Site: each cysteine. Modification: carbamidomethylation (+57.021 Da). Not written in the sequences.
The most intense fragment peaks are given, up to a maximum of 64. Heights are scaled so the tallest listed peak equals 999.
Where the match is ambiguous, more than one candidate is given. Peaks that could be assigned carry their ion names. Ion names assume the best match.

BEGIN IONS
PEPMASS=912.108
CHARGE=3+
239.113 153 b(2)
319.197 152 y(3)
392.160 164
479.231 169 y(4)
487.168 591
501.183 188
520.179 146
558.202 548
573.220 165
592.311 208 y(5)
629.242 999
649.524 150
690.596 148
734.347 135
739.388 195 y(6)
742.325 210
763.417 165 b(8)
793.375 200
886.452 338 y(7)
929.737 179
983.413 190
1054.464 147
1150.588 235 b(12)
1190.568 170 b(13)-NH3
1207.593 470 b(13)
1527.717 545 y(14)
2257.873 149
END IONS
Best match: HTGPGILSMANAGPGTNGSQFFLCTAK (confidence 0.90)
PTMs: only the fixed ones
Formula: C118H184N34O37S2
Theoretical neutral mass: 2733.3003 Da
Intensity explained: 39%
Precursor neutral mass: 2733.302 Da
Residues whose order the peaks leave open: H1-T2, G3-S8, M9-A12, P14-Q20, T25-K27

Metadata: The sample comes from Nematostella vectensis. Proteins were subjected to digestion with trypsin. The spectra were recorded on Q Exactive. Processing: isotope clusters collapsed and converted to charge 1; other peaks left as measured.